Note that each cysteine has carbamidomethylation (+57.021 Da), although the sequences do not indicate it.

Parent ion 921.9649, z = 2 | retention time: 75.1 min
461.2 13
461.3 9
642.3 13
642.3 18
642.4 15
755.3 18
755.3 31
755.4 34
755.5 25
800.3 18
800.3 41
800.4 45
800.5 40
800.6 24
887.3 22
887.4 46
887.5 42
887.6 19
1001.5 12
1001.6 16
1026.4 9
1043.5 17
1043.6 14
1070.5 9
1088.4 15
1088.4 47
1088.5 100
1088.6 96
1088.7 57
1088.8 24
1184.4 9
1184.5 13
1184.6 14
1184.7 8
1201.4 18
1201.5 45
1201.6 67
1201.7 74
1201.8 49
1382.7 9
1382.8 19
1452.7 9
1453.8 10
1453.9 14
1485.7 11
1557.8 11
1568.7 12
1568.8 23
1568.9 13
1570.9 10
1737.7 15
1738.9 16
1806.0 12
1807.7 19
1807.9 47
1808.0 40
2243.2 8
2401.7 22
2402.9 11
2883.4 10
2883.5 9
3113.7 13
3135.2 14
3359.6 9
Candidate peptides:
1) WVDQIISNSPELADQK (0.99)
Mods: none | Chemical formula: C81H127N21O28 | Monoisotopic mass: 1841.9159 Da | Intensity explained: 29% | Backbone bonds with an ion: 9 of 15 | Protein: Aspartyl/glutamyl-tRNA(Asn/Gln) amidotransferase subunit B (gatB, P61345) | Neutral mass: 1841.915 Da | Residues the ladder does not order: W1-V2, D3-I5, P10-L12, Q15-K16
Annotation:
1088.5 y10
1201.7 y11
887.4 y8
800.4 y7
755.4 b6
1568.8 b14
1382.8 b12
642.3 b5
1043.5 b9
1001.6 y9
1453.9 b13
1184.6 y11-NH3
461.2 y4
1557.8 y14
1026.4 b9-NH3
1070.5 y10-H2O

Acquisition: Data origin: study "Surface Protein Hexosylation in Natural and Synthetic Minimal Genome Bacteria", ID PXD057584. The study's record names Mycoplasmoides genitalium G37 and Mycoplasma mycoides subsp. capri str. GM12. Conditions of this sample: strain: JCVI-Syn3A; material: membrane-enriched cell fraction; genotype: synthetic minimal genome; medium: SP4 medium with 3 mg/mL maltose; time: stationary phase; extract: trypsin/Lys-C digest, C18 cleanup. Protein digestion was performed with trypsin. Instrument for these spectra: LTQ Orbitrap Velos Pro. Expect fragment mass errors of up to 0.5 m/z.